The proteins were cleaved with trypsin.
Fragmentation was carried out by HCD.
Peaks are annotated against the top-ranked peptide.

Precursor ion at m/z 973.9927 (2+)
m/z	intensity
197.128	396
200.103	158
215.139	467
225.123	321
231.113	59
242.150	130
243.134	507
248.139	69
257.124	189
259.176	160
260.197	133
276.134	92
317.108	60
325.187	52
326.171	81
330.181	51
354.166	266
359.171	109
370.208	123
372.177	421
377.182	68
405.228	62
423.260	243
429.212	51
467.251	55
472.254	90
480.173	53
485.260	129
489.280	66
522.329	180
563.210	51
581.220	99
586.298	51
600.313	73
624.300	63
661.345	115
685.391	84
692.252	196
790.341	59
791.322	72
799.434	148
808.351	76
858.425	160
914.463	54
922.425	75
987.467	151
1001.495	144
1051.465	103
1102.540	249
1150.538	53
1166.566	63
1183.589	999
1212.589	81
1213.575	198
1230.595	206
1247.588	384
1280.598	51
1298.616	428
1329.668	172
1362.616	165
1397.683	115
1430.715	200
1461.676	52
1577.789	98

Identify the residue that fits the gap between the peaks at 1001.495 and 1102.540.
Taking the difference yields 101.045, in agreement with threonine (T), residue mass 101.048.

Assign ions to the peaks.
b3: 242.150
int. GAQ: 257.124
y2: 260.197
int. SDN: 317.108
int. QFT-H2O: 359.171
b4: 370.208
int. QFT: 377.182
y3: 423.260
int. SDNY: 480.173
y4: 522.329
b6-H2O: 600.313
y5: 685.391
y6: 799.434
y7: 914.463
y8: 1001.495
y9: 1102.540
y10-H2O: 1212.589
y10-NH3: 1213.575
y10: 1230.595
y11: 1329.668
y12: 1430.715
y13: 1577.789

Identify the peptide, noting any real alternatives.
LGAQFTVQTSDNYVYLK
Probability correct: 99%
Probably co-isolated: EIELVDPVENM[+15.9949]GAQMVR (2+, m/z 973.47): b2 243.134, b3 372.177, y3 405.228, b4 485.260, y6 661.345, y8 922.425, y9 1051.465, y10 1150.538, y11 1247.588, y12 1362.616, y13 1461.676